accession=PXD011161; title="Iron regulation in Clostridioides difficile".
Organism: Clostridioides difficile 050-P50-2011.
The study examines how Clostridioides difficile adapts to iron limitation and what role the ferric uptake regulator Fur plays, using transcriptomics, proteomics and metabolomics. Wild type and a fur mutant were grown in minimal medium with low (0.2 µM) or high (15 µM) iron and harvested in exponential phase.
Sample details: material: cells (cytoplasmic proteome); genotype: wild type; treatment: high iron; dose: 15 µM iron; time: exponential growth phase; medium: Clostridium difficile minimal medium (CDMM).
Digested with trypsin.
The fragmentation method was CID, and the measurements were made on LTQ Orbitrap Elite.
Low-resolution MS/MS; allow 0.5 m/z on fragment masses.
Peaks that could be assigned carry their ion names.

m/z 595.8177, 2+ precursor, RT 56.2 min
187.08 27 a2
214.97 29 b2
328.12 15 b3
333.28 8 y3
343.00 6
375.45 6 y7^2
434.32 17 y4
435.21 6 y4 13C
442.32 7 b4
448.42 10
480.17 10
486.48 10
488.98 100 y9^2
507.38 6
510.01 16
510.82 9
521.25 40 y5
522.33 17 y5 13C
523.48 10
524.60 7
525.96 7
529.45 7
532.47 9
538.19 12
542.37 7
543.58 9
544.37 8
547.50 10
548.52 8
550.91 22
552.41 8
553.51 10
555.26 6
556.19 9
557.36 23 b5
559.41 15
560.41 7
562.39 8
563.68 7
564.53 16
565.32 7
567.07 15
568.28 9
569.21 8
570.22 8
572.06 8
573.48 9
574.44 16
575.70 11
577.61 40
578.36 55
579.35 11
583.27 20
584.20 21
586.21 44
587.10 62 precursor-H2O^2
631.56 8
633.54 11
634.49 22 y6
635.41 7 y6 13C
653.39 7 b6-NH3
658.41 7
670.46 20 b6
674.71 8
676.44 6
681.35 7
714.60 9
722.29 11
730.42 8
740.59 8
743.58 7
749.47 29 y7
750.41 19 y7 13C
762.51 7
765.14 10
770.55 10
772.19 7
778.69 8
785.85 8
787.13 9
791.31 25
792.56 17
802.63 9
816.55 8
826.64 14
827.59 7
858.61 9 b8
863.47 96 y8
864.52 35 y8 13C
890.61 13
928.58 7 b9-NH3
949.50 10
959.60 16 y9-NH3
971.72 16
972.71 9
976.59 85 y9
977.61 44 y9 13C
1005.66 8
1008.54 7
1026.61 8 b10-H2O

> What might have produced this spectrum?
DVLNDLSTSVK (almost certain, 99%)